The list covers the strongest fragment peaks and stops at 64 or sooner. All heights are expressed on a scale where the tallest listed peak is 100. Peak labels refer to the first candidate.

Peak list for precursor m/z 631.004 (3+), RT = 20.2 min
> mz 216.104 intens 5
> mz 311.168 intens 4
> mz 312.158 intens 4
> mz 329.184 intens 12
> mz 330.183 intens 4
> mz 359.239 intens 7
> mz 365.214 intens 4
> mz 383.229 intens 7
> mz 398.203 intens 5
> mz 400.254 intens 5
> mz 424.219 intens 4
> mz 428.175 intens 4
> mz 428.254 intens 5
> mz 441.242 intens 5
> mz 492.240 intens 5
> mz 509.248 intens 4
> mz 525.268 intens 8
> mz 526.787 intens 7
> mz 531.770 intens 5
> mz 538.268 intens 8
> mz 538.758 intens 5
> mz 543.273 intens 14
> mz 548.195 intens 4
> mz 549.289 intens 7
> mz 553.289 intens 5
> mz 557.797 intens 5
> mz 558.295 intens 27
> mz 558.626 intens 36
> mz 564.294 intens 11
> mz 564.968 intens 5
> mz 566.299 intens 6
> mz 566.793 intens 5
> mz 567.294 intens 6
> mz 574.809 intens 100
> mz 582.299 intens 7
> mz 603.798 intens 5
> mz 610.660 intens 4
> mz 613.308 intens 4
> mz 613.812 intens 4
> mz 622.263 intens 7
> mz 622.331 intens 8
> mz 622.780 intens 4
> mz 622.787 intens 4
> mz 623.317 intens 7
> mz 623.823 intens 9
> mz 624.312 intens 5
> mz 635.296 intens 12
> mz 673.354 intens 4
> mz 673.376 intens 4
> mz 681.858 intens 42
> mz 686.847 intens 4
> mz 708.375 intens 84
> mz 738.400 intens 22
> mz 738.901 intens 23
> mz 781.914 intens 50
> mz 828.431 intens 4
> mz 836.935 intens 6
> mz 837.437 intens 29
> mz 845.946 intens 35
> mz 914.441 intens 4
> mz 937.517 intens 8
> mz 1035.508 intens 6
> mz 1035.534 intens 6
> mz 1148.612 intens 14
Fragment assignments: 359.239 is y3 +LAR; 708.375 is y6 +PHD; 937.517 is y8 +TK; 1148.612 is y10 +PN; 574.809 is y10^2; 681.858 is y12^2 +VD; 738.400 is y13^2 +L; 781.914 is y14^2 +S; 845.946 is y15^2 +Q; 329.184 is b3 +TVQ; 566.299 is y10-17^2; 623.317 is y11-18^2; 836.935 is y15-18^2; 837.437 is y15-17^2; 311.168 is b3-18; 312.158 is b3-17; 398.203 is b4-18; 428.175 is int DPNT; 441.242 is int PNTK; 623.823 is y11-18^2 isotope; 738.901 is y13^2 isotope
Peptide: TVQSLVDPNTKPHDLAR
How sure: very strong
Alternatives: none in contention
Modifications: none
Formula: C81H135N25O27
Calculated mass: 1889.9959 Da
Intensity explained: 62%
Backbone bonds with an ion: 8 of 16
Observed mass: 1889.990 Da
Order taken from the database: T1-V2, V6-D7, P8-N9, T10-K11, P12-D14, L15-R17

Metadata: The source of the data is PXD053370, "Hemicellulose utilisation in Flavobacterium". Organism of origin: Flavobacterium sp. F52. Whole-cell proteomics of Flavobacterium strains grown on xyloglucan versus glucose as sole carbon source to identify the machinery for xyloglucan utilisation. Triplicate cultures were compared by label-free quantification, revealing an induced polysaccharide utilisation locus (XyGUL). Experimental condition: strain: DSM2064 (UW101); material: whole cells; medium: minimal A medium with xyloglucan. Proteins were digested with trypsin. Mass spectrometer used: Orbitrap Fusion.